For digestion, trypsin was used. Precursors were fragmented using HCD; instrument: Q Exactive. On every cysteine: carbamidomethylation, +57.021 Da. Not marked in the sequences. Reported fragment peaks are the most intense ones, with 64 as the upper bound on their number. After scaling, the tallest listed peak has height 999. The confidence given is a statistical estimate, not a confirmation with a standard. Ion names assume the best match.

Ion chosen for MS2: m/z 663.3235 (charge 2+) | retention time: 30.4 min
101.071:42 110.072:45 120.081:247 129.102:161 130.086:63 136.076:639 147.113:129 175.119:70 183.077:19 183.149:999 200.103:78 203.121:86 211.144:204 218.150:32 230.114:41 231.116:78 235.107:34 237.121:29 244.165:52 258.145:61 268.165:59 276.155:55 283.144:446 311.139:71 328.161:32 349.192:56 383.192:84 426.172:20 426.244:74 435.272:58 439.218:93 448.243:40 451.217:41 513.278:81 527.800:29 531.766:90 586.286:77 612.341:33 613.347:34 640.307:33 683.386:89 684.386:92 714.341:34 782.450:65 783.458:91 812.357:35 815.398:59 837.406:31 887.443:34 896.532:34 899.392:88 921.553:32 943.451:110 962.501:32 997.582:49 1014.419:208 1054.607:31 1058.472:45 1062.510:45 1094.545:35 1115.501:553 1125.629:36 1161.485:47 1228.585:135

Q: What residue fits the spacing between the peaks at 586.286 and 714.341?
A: Gap 128.055: glutamine (Q), residue mass 128.059.

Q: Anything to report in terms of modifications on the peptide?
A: The answer is no.

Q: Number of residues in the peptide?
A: 12 amino acid residues.

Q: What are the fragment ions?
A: 147.11 y1; 276.16 y2; 439.22 y3; 586.29 y4; 714.34 y5; 815.40 y6; 943.45 y8; 1058.47 y9; 1115.50 y10; 1228.59 y11; 211.14 b2; 268.17 b3; 383.19 b4; 129.10 y1-H2O; 130.09 y1-NH3; 258.15 y2-H2O; 183.15 a2; 230.11 internal TQ; 283.14 internal FY-CO; 311.14 internal FY; 101.07 imm Q; 120.08 imm F; 136.08 imm Y

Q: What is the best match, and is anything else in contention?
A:
1. PIGDGATQFYEK (confidence 0.99)

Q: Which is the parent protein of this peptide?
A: ATP synthase subunit gamma (PSYICH_LOCUS10822, A0A9P0D5V1), residues 70 to 81.

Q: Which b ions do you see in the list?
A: b2, b3 and b4.